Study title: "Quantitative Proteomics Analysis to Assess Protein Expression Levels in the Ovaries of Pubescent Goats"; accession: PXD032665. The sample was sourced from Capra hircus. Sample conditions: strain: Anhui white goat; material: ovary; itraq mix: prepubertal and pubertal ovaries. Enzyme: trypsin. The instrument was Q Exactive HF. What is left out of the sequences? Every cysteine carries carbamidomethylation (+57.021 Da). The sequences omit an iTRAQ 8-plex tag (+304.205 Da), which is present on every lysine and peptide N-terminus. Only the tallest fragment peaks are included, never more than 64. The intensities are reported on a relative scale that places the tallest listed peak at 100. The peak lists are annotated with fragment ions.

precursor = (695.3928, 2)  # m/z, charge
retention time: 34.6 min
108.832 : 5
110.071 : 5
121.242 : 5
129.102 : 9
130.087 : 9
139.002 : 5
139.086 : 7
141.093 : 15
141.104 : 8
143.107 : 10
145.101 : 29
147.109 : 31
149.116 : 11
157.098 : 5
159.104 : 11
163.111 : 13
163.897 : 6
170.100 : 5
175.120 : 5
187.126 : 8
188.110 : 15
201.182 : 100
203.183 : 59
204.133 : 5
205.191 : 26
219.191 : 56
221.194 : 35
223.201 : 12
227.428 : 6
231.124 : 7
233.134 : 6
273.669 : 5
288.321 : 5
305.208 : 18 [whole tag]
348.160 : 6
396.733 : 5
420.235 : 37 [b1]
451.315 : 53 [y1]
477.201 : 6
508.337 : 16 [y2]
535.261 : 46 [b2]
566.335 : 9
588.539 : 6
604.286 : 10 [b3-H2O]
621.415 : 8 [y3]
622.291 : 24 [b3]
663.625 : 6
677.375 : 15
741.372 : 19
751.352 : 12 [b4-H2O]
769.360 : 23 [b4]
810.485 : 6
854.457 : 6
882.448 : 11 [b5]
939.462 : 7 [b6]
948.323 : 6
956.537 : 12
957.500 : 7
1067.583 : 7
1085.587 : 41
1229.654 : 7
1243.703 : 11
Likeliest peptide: DDSFLGK 0.99
PTMs: only the fixed ones
Molecular formula: C48[13C]14H100N14[15N]2O19
Calculated mass: 1388.7761 Da
Mass error: -3.6 ppm
Backbone bonds with an ion: 6 of 6
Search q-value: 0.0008
Protein match: Parvin alpha (PARVA, A0A8C2RYK6)
Protein positions: 66-72
Taxon: Capra hircus